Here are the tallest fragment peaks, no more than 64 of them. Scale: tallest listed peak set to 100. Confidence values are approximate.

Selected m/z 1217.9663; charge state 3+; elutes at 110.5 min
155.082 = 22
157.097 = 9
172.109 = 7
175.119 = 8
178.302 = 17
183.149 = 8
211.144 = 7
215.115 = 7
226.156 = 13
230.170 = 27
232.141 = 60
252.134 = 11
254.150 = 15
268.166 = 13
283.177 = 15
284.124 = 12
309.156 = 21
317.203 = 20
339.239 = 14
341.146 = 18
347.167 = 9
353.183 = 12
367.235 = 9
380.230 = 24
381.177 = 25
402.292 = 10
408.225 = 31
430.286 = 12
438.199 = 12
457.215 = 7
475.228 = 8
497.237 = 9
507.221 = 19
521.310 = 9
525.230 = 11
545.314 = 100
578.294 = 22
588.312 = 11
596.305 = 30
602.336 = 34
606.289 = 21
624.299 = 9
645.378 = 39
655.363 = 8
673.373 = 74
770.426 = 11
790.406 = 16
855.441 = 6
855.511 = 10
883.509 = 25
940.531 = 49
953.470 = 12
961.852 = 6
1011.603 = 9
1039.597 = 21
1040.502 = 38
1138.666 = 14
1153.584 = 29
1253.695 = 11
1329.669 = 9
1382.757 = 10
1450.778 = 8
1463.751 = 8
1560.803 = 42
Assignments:
mz,ion
175.119,y1 +R
232.141,y2 +G
347.167,y3 +D
475.228,y4 +Q
588.312,y5 +I
790.406,y7 +TT
953.470,y8 +Y
1040.502,y9 +S
1153.584,y10 +I
1463.751,y14
1560.803,y15 +P
317.203,b1 +[TMT6plex]-S
430.286,b2 +L
545.314,b3 +D
602.336,b4 +G
673.373,b5 +A
770.426,b6 +P
883.509,b7 +I
940.531,b8 +G
1039.597,b9 +V
1138.666,b10 +V
1253.695,b11 +D
215.115,y2-NH3
457.215,y4-H2O
655.363,b5-H2O
1450.778,b13-H2O
402.292,a2
645.378,a5
855.511,a7
1011.603,a9
155.082,PG internal
157.097,GV internal
183.149,PI-CO internal
211.144,PI internal
252.134,PPG internal
254.150,VPG internal
268.166,PIG internal
284.124,PGE internal
309.156,PGPG internal
341.146,DGAP internal
367.235,PIGV internal
381.177,PPGE internal
408.225,PGPGV internal
438.199,PPGEG internal
521.310,PGPGVI internal
525.230,PPGEGS internal
230.170,intact tag
Peptide candidates:
1) [TMT6plex]-SLDGAPIGVVDQSPPGEGSVPGPGVISYTTIQDGR, confident
Mods: a TMT 6/10/11-plex tag on the N-terminus; Molecular formula: C156[13C]4H256N41[15N]O55; Monoisotopic mass: 3650.8631 Da; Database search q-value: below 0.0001; From protein: Band 4.1-like protein 2 (Epb41l2, O70318); Position in protein: 543-577; Species: Mus musculus; Observed mass: 3650.877 Da; Stretches of unproven order: Q12-V20, G22-V25

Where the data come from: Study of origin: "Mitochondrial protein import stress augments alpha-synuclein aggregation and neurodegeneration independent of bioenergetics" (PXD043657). Organism of origin: Mus musculus. Conditions of this sample: material: spinal cord, Triton X-100 insoluble fraction; extract: 0.5% Triton X-100 insoluble fraction. enzyme=trypsin. The experiment used Orbitrap Fusion Lumos as its mass spectrometer.